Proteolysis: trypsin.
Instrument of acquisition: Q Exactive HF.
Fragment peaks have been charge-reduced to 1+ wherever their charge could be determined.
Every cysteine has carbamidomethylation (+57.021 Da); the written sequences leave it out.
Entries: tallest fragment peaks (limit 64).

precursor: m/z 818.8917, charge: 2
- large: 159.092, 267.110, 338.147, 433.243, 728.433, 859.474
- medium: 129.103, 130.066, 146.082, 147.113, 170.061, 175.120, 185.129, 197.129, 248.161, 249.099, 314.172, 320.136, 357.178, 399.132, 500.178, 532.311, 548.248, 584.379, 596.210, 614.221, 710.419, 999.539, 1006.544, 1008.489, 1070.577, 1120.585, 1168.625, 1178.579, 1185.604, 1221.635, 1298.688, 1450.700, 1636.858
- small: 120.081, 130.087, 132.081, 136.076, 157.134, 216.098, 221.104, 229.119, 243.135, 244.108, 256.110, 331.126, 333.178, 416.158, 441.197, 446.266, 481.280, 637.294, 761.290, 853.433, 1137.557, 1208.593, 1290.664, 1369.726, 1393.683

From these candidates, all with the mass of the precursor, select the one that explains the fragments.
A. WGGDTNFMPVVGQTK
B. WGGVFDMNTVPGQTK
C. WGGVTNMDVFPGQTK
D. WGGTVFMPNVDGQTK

Chosen: A (WGGDTNFMPVVGQTK). Matching b and y ions: 13 for A, 6 for B, 6 for C and 6 for D.

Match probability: 99%
Peak labels:
  147.113 y1
  248.161 y2
  433.243 y4
  532.311 y5
  728.433 y7
  859.474 y8
  1006.544 y9
  1120.585 y10
  1221.635 y11
  1393.683 y13
  1450.700 y14
  244.108 b2
  416.158 b4
  129.103 y1-H2O
  130.087 y1-NH3
  710.419 y7-H2O
  614.221 b6-NH3
  761.290 b7-NH3
  197.129 int PV
  216.098 int TN
  331.126 int DTN
  481.280 int PVVGQ
  120.081 F immonium
  159.092 W immonium